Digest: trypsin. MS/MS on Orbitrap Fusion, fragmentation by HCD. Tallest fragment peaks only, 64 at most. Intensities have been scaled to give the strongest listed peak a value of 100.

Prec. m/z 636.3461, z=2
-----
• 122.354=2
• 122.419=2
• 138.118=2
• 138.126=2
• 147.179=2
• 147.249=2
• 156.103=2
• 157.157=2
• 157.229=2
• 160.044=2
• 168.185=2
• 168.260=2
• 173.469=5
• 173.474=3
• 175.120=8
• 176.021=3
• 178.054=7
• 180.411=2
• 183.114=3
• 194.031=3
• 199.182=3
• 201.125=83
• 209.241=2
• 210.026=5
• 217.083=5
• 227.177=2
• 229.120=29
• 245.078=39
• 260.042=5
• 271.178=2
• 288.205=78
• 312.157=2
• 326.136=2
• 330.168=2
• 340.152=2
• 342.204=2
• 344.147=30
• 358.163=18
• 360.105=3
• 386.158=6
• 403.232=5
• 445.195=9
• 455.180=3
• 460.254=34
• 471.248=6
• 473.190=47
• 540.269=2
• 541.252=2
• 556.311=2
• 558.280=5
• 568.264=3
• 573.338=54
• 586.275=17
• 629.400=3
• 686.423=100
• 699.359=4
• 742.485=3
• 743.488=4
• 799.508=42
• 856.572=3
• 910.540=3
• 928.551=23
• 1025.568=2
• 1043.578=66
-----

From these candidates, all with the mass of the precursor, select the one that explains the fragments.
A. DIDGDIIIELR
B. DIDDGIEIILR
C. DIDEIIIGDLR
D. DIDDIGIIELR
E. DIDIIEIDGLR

C fits best.

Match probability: 99%
Ions assigned:
ion	m/z
y1	175.120
int(II-28)	199.182
a2	201.125
int(DE-28)	217.083
int(II)	227.177
b2	229.120
int(DE)	245.078
y2-17	271.178
y2	288.205
b3-18	326.136
int(IDE-18)	340.152
b3	344.147
int(IDE)	358.163
y3	403.232
a4	445.195
b4-18	455.180
y4	460.254
int(IDEI)	471.248
b4	473.190
y5-17	556.311
a5	558.280
b5-18	568.264
y5	573.338
b5	586.275
y6	686.423
b6	699.359
y7	799.508
y8-18	910.540
y8	928.551
y9-18	1025.568
y9	1043.578